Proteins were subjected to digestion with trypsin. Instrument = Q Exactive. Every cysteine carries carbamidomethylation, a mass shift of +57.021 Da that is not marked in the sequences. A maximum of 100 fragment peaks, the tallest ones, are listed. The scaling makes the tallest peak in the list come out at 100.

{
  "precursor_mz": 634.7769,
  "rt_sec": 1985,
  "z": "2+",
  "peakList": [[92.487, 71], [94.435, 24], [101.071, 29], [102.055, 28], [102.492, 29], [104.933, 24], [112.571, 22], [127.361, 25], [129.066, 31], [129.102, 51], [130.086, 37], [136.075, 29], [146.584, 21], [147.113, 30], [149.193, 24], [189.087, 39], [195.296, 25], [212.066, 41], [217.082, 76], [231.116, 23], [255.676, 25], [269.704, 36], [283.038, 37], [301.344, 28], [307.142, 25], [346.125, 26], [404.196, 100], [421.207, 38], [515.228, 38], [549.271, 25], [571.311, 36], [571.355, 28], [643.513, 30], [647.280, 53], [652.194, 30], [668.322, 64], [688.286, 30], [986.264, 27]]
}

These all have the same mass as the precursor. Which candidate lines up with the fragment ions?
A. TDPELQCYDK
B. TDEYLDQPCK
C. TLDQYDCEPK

Answer: B

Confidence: confident, 99%
Interpreted peaks: 147.113 [y1] | 307.142 [y2] | 404.196 [y3] | 647.280 [y5] | 217.082 [b2] | 346.125 [b3] | 129.102 [y1-18] | 130.086 [y1-17] | 515.228 [y4-17] | 189.087 [a2] | 101.071 [immonium Q] | 102.055 [immonium E] | 136.075 [immonium Y]